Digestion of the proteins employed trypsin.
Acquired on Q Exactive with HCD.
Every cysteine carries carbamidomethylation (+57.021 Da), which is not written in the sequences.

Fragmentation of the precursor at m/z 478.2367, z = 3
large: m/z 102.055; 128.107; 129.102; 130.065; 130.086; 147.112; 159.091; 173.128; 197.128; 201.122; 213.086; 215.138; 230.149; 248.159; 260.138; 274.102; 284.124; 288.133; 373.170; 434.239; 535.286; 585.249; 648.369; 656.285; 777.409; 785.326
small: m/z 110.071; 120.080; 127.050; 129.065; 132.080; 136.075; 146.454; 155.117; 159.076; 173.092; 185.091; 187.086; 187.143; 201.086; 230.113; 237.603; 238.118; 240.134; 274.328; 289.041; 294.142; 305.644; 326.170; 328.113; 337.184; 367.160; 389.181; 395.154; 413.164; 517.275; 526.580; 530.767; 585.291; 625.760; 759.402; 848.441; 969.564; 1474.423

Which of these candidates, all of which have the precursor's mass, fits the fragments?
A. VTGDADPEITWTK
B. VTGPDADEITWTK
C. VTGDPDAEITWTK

The answer is C, VTGDPDAEITWTK.

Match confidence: confident
Peak assignments:
- int(DP), 213.086
- y4, 535.286
- y2, 248.159
- y5, 648.369
- imm(W), 159.091
- b4, 373.170
- b2, 201.122
- imm(E), 102.055
- y1-H2O, 129.102
- y3, 434.239
- int(PDA), 284.124
- y1, 147.112
- int(TGD), 274.102
- a2, 173.128
- int(TW), 288.133
- int(TW-CO), 260.138
- b6, 585.249
- b8, 785.326
- b7, 656.285
- int(IT-H2O), 197.128
- y1-NH3, 130.086
- y6, 777.409
- int(IT), 215.138
- a3, 230.149
- int(TG), 159.076
- int(AE), 201.086
- int(PDAE), 413.164
- int(AE-CO), 173.092
- b3-H2O, 240.134
- y6-H2O, 759.402
- int(DPD), 328.113
- y7, 848.441
- y4-H2O, 517.275
- y9(2+), 530.767
- int(IT-CO), 187.143
- int(TWT), 389.181
- int(DP-CO), 185.091